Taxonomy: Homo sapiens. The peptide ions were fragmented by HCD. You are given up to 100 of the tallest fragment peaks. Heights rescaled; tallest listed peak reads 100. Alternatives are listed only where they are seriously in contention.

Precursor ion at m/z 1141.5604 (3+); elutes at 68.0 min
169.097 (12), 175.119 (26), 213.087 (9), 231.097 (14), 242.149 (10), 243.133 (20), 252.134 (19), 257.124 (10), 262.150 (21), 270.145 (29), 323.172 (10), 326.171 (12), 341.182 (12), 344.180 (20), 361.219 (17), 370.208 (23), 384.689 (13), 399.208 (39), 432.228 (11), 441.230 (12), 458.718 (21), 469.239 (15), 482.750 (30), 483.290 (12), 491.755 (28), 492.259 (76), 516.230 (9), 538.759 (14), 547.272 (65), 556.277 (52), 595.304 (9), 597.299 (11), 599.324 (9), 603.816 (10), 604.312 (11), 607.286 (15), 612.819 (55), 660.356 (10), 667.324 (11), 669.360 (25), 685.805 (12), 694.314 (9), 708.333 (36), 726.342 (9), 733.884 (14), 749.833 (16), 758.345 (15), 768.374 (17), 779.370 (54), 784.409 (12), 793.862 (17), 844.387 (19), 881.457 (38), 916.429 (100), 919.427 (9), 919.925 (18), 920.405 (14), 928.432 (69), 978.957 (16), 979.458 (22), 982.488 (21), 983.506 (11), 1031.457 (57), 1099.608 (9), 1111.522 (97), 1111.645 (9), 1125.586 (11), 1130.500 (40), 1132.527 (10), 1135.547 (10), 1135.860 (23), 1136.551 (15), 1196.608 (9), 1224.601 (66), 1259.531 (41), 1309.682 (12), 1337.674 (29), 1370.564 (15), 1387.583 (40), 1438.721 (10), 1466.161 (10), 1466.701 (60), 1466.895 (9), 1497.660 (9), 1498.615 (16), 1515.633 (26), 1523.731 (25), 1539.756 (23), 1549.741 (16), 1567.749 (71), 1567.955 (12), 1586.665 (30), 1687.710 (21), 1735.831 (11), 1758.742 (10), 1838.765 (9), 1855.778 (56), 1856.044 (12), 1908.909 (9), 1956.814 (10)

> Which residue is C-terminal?
R = arginine.

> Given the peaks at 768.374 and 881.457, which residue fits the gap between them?
A residue mass of 113.084, that of leucine or isoleucine (L/I), matches the observed gap of 113.083.

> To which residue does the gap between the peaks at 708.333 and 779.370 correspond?
The spacing of 71.037 matches alanine (A), whose residue mass is 71.037.

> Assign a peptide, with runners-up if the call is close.
RNQPGNTLTEILETPATAQQEVDHATDMVSR, almost certain

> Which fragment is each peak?
169.10 is int(PA); 175.12 is y1; 213.09 is int(TE-H2O); 231.10 is int(TE); 243.13 is int(EI); 252.13 is int(TPA-H2O); 257.12 is int(QQ); 262.15 is y2; 270.15 is int(TPA); 326.17 is int(LTE-H2O); 341.18 is int(PATA); 344.18 is int(LTE); 361.22 is y3; 384.69 is b7 2+; 399.21 is b3; 432.23 is b8-H2O 2+; 441.23 is b8 2+; 458.72 is y8 2+; 469.24 is int(PATAQ); 482.75 is b9-H2O 2+; 491.76 is b9 2+; 492.26 is y4; 516.23 is y9 2+; 547.27 is b10-H2O 2+; 556.28 is b10 2+; 597.30 is int(PATAQQ); 603.82 is b11-H2O 2+; 604.31 is b11-NH3 2+; 607.29 is y5; 612.82 is b11 2+; 660.36 is b12-H2O 2+; 667.32 is b6; 669.36 is b12 2+; 685.81 is y12-NH3 2+; 694.31 is y12 2+; 708.33 is y6; 733.88 is b13 2+; 749.83 is y13-NH3 2+; 758.35 is y13 2+; 768.37 is b7; 779.37 is y7; 784.41 is b14 2+; 793.86 is y14 2+; 844.39 is y15 2+; 881.46 is b8; 916.43 is y8; 919.43 is y17-H2O 2+; 919.93 is y17-NH3 2+; 928.43 is y17 2+; 978.96 is y18 2+; 979.46 is y18 2+ M+1; 1031.46 is y9; 1135.55 is precursor-H2O 3+; 1196.61 is b22 2+; 1497.66 is y13-H2O; 1567.75 is y29-H2O 2+

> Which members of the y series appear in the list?
y1, y2, y3, y4, y5, y6, y7, y8, y9, y12, y13, y14, y15, y17 and y18.